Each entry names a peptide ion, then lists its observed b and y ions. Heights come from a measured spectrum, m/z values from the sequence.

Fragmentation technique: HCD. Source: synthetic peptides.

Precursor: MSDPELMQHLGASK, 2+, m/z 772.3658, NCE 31
> 147.11/190 y1
> 219.08/60 b2
> 234.14/150 y2
> 334.11/130 b3
> 362.20/240 y4
> 475.29/180 y5
> 557.29/60 y10 2+
> 605.82/999 y11 2+
> 612.35/330 y6
> 663.33/140 y12 2+
> 673.29/130 b6
> 740.40/350 y7
> 871.45/509 y8
> 984.53/330 y9
> 1113.57/200 y10
> 1210.62/450 y11
> 1412.68/40 y13

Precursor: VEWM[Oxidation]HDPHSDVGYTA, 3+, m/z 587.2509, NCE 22
> 191.10/360 y2
> 229.12/20 b2
> 625.75/50 b10 2+
> 675.28/100 b11 2+
> 703.79/609 b12 2+
> 785.33/999 b13 2+
> 814.32/190 b6
> 835.85/270 b14 2+

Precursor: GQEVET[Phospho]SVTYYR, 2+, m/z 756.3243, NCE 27
> 175.12/190 y1
> 186.09/919 b2
> 315.13/999 b3
> 338.18/420 y2
> 414.20/220 b4
> 501.25/390 y3
> 543.24/110 b5
> 602.29/759 y4
> 663.78/80 y10 2+
> 701.36/370 y5
> 788.39/420 y6
> 969.41/180 y7
> 1098.45/480 y8
> 1197.52/480 y9
> 1326.56/220 y10

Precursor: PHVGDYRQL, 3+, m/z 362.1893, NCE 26
> 132.10/110 y1
> 167.60/20 b3 2+
> 196.11/60 b4 2+
> 235.12/999 b2
> 253.62/140 b5 2+
> 290.17/20 y4 2+
> 334.19/130 b3
> 391.21/110 b4
> 413.20/290 b7 2+
> 416.26/230 y3
> 477.23/290 b8 2+
> 506.24/400 b5
> 579.32/160 y4
> 694.35/40 y5
> 751.37/30 y6
> 825.40/20 b7

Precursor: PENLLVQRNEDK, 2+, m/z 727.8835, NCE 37
> 147.11/120 y1
> 227.10/579 b2
> 262.14/120 y2
> 341.15/999 b3
> 454.23/280 b4
> 501.27/30 y8 2+
> 505.23/60 y4
> 567.31/80 b5
> 614.84/40 y10 2+
> 679.36/40 y11 2+
> 789.38/270 y6
> 888.45/500 y7
> 950.54/40 b8
> 1001.54/480 y8
> 1114.62/200 y9
> 1193.63/50 b10
> 1228.66/320 y10
> 1308.65/60 b11
> 1357.71/150 y11

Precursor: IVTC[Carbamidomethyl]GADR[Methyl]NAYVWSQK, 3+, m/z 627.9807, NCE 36
> 147.11/400 y1
> 213.16/689 b2
> 275.17/240 y2
> 314.21/40 b3
> 362.20/819 y3
> 531.26/110 b5
> 548.28/629 y4
> 583.31/150 y9 2+
> 640.82/20 y10 2+
> 647.35/220 y5
> 704.85/529 y12 2+
> 784.87/390 y13 2+
> 804.39/90 b14 2+
> 810.41/100 y6
> 835.39/999 y14 2+
> 881.45/30 y7
> 884.93/260 y15 2+
> 1351.68/30 y11

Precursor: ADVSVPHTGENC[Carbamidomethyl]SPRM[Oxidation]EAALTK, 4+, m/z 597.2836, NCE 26
> 147.11/20 y1
> 187.07/180 b2
> 248.16/20 y2
> 286.14/70 b3
> 373.17/20 b4
> 606.61/90 y16 3+
> 638.96/999 y17 3+
> 671.99/150 y18 3+
> 697.33/30 y12 2+
> 701.00/689 y19 3+
> 734.02/719 y20 3+
> 772.36/230 y21 3+
> 790.36/50 y14 2+
> 840.89/110 y15 2+
> 909.42/30 y16 2+
> 957.94/200 y17 2+

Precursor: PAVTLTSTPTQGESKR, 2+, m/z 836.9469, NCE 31
> 169.10/400 b2
> 175.12/110 y1
> 268.17/500 b3
> 369.21/310 b4
> 390.25/50 y3
> 482.30/190 b5
> 576.31/40 y5
> 583.34/140 b6
> 596.30/30 y11 2+
> 703.37/240 y13 2+
> 752.90/210 y14 2+
> 788.42/40 y15 2+
> 902.47/949 y8
> 1003.52/330 y9
> 1090.55/589 y10
> 1191.60/999 y11
> 1304.68/270 y12
> 1405.73/320 y13
> 1504.80/30 y14

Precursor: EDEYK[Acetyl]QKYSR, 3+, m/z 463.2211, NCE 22
> 245.08/40 b2
> 262.15/40 y2
> 277.16/120 y4 2+
> 341.19/190 y5 2+
> 425.21/160 y3
> 426.24/999 y6 2+
> 507.77/919 y7 2+
> 553.31/20 y4
> 572.29/370 y8 2+
> 629.81/150 y9 2+
> 681.37/20 y5

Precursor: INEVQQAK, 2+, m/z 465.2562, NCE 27
> 147.11/160 y1
> 228.13/340 b2
> 346.21/230 y3
> 357.18/130 b3
> 408.71/110 y7 2+
> 456.25/240 b4
> 474.27/340 y4
> 573.34/370 y5
> 702.38/989 y6
> 816.42/999 y7

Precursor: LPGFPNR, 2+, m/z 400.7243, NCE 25
> 175.12/10 y1
> 211.14/40 b2
> 344.18/999 y6 2+
> 386.21/140 y3
> 533.28/50 y4
> 590.30/300 y5
> 687.36/150 y6

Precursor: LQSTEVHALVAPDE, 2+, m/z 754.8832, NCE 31
> 148.06/70 y1
> 242.15/190 b2
> 263.09/130 y2
> 329.18/30 b3
> 360.14/999 y3
> 431.18/300 y4
> 433.72/30 b8 2+
> 490.26/30 b9 2+
> 539.80/10 b10 2+
> 559.27/20 b5
> 658.34/20 b6
> 681.36/10 b13 2+
> 795.40/70 b7
> 851.43/30 y8
> 866.44/160 b8
> 950.49/20 y9
> 979.52/190 b9
> 1078.59/280 b10
> 1149.63/310 b11
> 1180.58/10 y11
> 1267.62/90 y12